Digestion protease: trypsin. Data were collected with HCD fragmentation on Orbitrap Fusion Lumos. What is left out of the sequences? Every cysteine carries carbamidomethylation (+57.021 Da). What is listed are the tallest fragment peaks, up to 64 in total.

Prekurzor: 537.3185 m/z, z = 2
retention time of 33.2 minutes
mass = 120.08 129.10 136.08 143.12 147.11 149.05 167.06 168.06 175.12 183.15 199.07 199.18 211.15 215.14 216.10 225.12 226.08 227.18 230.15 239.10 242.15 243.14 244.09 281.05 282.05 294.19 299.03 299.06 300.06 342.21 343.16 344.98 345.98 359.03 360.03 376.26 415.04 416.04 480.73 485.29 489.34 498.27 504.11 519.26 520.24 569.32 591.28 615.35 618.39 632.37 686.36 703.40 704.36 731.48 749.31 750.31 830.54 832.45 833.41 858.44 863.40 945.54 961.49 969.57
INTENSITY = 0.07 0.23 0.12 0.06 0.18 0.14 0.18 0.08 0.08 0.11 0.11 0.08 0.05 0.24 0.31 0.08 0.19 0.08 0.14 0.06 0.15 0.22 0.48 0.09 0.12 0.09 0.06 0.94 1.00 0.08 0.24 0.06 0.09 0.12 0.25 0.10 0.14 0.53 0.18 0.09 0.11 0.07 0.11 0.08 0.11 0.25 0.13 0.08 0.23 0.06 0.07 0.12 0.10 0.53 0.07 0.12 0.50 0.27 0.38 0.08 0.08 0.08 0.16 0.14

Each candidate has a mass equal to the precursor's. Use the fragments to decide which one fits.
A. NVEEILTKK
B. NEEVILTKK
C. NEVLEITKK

Answer: C

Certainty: 99%
Assigned peaks:
mz,ion
147.11,y1
376.26,y3
489.34,y4
618.39,y5
731.48,y6
830.54,y7
244.09,b2
343.16,b3
129.10,y1-18
226.08,b2-18
216.10,a2
342.21,int(EVL)